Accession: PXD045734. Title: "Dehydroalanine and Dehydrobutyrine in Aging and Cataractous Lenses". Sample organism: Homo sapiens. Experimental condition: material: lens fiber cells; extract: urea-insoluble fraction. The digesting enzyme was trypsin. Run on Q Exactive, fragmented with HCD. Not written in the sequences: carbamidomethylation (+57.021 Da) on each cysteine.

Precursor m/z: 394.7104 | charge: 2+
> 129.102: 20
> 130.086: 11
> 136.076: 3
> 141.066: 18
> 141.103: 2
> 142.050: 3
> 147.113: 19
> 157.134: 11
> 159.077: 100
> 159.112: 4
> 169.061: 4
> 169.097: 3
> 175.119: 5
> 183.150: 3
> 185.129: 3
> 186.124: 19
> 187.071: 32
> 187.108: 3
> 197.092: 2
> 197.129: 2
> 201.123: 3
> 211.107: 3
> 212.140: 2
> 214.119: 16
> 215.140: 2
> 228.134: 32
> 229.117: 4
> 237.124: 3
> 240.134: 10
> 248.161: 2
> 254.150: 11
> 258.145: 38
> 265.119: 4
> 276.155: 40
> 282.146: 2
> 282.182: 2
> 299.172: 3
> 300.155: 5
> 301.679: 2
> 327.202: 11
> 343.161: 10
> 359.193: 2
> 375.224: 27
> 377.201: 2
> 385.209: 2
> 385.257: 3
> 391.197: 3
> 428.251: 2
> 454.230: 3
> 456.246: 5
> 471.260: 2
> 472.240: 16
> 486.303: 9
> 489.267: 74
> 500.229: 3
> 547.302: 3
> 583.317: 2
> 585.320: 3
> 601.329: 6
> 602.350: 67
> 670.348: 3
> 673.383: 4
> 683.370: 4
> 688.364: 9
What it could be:
1. DAINVEK	99%
PTMs: none
Molecular formula: C33H57N9O13
Monoisotopic mass: 787.4076 Da
Precursor error: -1.7 ppm
Neutral mass: 787.406 Da
Fragment ions: 147.113 is y1; 276.155 is y2; 375.224 is y3; 489.267 is y4; 602.350 is y5; 301.679 is y5(2+); 673.383 is y6; 187.071 is b2; 300.155 is b3; 129.102 is y1-H2O; 130.086 is y1-NH3; 258.145 is y2-H2O; 471.260 is y4-H2O; 472.240 is y4-NH3; 585.320 is y5-NH3; 169.061 is b2-H2O; 282.146 is b3-H2O; 159.077 is a2; 157.134 is internal AI-CO; 185.129 is internal AI; 186.124 is internal NV-CO; 201.123 is internal VE-CO; 211.107 is internal VE-H2O; 214.119 is internal NV; 228.134 is internal IN; 229.117 is internal VE; 299.172 is internal AIN; 327.202 is internal INV; 343.161 is internal NVE; 456.246 is internal INVE